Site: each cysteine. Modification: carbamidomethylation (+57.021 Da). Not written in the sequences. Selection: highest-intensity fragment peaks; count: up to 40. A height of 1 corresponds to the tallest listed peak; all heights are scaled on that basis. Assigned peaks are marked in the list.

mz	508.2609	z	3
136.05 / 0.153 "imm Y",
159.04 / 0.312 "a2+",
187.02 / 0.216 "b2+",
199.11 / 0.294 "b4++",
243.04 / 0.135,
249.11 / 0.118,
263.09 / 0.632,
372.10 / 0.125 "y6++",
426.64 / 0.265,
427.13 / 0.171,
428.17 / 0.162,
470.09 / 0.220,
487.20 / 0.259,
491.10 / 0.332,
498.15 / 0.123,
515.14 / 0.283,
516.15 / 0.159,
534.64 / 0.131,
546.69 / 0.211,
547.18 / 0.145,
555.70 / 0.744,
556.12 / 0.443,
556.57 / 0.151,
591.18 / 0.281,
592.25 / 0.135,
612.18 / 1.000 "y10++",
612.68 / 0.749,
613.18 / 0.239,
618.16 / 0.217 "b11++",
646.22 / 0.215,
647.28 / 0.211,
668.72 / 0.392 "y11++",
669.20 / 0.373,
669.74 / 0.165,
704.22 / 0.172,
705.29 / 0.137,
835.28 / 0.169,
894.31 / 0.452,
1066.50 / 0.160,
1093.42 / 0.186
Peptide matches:
1. GELPRDLSGM[Oxidation]YLR	fairly confident
PTMs: oxidation on M10
Calculated mass: 1521.7610 Da
Mass error: -0.1 ppm
Matched intensity: 25%
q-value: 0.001
Measured neutral mass: 1521.761 Da

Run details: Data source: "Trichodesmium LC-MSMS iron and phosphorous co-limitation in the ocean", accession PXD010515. The sample was obtained from Trichodesmium erythraeum IMS101. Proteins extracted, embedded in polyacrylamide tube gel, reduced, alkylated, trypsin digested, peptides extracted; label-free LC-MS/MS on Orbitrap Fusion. Recorded for this sample: strain: IMS101. Protease: trypsin. Spectrometer: Orbitrap Fusion. Fragment masses are of low resolution, good to about 0.5 m/z.